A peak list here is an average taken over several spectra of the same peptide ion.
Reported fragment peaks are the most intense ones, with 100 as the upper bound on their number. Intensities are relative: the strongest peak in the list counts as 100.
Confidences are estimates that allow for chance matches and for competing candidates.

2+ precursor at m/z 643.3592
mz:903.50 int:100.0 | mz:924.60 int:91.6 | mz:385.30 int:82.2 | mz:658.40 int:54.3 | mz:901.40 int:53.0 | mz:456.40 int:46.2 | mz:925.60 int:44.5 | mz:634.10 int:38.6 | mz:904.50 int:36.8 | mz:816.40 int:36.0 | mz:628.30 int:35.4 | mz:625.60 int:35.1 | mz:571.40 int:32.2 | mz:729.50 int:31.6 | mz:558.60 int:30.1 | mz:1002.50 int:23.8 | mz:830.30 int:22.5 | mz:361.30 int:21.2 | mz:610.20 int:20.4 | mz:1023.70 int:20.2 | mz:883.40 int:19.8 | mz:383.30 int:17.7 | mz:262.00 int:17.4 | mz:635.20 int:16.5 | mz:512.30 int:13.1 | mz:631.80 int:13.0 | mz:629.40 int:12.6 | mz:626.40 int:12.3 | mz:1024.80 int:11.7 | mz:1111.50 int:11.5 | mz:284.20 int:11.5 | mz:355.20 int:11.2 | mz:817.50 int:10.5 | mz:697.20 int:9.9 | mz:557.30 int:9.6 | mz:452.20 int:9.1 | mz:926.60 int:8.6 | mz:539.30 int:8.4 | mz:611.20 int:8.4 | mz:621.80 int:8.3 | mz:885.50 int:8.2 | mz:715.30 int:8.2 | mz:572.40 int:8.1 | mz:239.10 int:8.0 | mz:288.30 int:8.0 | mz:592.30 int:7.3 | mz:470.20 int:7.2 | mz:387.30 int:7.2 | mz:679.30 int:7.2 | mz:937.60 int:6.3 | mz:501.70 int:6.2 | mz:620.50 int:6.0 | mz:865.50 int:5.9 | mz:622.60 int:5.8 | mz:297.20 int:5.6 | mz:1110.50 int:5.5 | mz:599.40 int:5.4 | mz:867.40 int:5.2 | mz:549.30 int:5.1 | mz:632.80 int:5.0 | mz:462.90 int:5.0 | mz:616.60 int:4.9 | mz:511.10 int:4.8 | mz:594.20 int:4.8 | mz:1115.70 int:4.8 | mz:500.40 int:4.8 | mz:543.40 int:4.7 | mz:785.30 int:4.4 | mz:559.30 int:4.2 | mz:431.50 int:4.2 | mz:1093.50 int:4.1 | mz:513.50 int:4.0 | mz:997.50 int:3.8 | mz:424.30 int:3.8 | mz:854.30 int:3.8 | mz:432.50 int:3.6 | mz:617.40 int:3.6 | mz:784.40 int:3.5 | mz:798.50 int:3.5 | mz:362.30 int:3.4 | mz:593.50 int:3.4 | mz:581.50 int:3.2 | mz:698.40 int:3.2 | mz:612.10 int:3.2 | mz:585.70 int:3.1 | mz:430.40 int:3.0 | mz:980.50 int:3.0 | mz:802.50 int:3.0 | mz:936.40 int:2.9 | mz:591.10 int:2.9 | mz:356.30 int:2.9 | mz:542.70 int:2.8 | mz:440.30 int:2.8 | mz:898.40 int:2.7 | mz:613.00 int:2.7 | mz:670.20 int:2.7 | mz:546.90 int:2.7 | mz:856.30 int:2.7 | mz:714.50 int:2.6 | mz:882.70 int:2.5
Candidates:
1) VALVSSASDAPLR 0.99
Mods: none | Chemical formula: C55H96N16O19 | Monoisotopic mass: 1284.7038 Da | Explained intensity: 58% | Cleavages seen: 11 of 12 | Organism: Rattus norvegicus | Stretches of unproven order: V1-A2
Fragment matches:
| m/z | ion |
|---|---|
| 903.50 | y9 |
| 385.30 | y3 |
| 658.40 | y6 |
| 901.40 | b10 |
| 456.40 | y4 |
| 634.10 | prec-18^2 |
| 904.50 | y9 13C |
| 816.40 | y8 |
| 628.30 | b7 |
| 571.40 | y5 |
| 729.50 | y7 |
| 558.60 | y11^2 |
| 1002.50 | y10 |
| 830.30 | b9 |
| 883.40 | b10-18 |
| 383.30 | b4 |
| 629.40 | b7 13C |
| 1111.50 | b12 |
| 284.20 | b3 |
| 355.20 | a4 |
| 817.50 | y8 13C |
| 557.30 | b6 |
| 452.20 | b5-18 or y9^2 |
| 539.30 | b6-18 |
| 885.50 | y9-18 |
| 715.30 | b8 |
| 572.40 | y5 13C |
| 288.30 | y2 |
| 470.20 | b5 |
| 1115.70 | y11 |
| 798.50 | y8-18 |
| 980.50 | b11-18 |

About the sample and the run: Biological source: Rattus norvegicus. The data were collected using CID fragmentation. MS2 resolution: low (0.5 m/z tolerance).